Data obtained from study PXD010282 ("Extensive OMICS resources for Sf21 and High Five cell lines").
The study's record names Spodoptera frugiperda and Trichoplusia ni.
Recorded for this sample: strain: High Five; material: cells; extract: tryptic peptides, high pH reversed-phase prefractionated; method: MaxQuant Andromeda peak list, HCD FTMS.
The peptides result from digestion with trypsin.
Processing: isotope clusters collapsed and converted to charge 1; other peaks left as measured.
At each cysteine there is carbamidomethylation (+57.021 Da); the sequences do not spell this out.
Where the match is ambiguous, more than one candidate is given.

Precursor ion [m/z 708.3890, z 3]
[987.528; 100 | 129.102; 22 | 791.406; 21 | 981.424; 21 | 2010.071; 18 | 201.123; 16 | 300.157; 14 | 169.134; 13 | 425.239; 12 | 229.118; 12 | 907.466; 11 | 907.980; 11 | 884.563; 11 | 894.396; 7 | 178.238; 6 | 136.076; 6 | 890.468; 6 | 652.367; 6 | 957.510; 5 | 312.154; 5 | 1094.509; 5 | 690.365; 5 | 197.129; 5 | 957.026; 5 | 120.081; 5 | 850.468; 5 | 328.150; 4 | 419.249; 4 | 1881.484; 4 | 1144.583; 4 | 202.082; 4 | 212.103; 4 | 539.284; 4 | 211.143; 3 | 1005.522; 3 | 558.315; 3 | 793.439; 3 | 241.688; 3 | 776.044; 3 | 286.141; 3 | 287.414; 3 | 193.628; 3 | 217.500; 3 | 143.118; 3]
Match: IPVDINLGDAKPVTGVDMIR
Confidence in the match: 99%
Mods: none | Mass error: -0.2 ppm | Matched intensity: 62% | Cleavages seen: 11 of 19 | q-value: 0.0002 | Precursor neutral mass: 2122.145 Da | Order not fixed by the main ion series: I5-N6, L7-A10, G15-D17, M18-R20
What each peak is:
- 169.134: internal PV-CO
- 197.129: internal PV
- 201.123: internal VT
- 211.143: b2+
- 229.118: internal DI
- 286.141: internal LGD
- 312.154: internal PVD
- 419.249: y3+
- 425.239: b4+
- 539.284: internal PVDIN
- 558.315: y10++
- 652.367: b6+
- 690.365: y6+
- 791.406: y7+
- 890.468: y8+
- 907.466: y17++
- 957.026: y18++
- 987.528: y9+
- 1005.522: y19++
- 2010.071: y19+